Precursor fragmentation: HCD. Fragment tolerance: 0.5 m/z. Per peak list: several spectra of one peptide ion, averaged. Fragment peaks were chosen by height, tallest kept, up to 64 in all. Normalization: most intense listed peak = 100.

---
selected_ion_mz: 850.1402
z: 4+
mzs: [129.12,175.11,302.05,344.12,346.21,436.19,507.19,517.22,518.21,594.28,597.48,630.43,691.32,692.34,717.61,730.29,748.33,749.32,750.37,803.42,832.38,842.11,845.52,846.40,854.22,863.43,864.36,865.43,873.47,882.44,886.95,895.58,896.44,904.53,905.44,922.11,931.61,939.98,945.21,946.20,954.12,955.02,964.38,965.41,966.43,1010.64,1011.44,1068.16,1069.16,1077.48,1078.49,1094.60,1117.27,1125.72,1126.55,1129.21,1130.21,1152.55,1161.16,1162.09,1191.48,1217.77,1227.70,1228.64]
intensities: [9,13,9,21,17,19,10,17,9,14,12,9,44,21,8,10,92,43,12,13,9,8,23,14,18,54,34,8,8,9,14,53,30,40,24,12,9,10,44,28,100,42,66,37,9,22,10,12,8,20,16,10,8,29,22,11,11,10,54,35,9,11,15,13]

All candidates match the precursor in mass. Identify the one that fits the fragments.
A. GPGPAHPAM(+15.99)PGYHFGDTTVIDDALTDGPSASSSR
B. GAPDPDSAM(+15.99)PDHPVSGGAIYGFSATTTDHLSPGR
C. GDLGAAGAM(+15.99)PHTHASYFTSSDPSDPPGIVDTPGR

The peptide is GPGPAHPAM(+15.99)PGYHFGDTTVIDDALTDGPSASSSR (A). Compare the matched b and y ions: 27 for A, 7 for B and 6 for C.

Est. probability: 0.99
Peak assignments: {"y1": 175.11, "y7^2": 346.21, "y4": 436.19, "y5": 507.19, "b6": 517.22, "y6": 594.28, "y7": 691.32, "y7 isotope": 692.34, "y8-H2O": 730.29, "y8": 748.33, "y8 isotope": 749.32, "b16^2": 803.42, "b9": 832.38, "y9": 863.43, "y9 isotope": 864.36, "b18-H2O^2": 895.58, "b18^2": 904.53, "b19^2": 954.12, "y10": 964.38, "y10 isotope": 965.41, "b20^2": 1010.64, "b21^2": 1068.16, "y11": 1077.48, "y11 isotope": 1078.49, "b22^2": 1125.72, "b23^2": 1161.16, "b24^2": 1217.77}